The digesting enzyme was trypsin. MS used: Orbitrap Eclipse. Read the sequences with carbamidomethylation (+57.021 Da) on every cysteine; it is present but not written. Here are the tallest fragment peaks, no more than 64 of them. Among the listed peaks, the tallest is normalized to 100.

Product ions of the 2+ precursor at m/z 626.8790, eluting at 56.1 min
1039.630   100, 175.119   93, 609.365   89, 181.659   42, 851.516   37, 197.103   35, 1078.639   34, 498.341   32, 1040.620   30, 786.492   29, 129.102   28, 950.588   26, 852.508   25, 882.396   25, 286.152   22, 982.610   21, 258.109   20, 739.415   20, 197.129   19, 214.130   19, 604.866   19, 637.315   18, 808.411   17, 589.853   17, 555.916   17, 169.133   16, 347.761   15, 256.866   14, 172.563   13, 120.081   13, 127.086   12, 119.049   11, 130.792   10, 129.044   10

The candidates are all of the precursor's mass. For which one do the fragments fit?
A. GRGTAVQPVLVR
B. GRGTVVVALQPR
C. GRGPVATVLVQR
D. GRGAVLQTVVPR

Answer: C, GRGPVATVLVQR. Matched b and y ions by option: 5 for A, 5 for B, 8 for C and 5 for D.

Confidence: very strong
Identified fragments:
* 169.133 = PV-CO internal
* 175.119 = y1
* 197.103 = b2-NH3
* 197.129 = PV internal
* 214.130 = b2
* 286.152 = y2-NH3
* 589.853 = y11-NH3++
* 786.492 = y7
* 851.516 = b9
* 950.588 = b10
* 982.610 = y9
* 1039.630 = y10
* 1078.639 = b11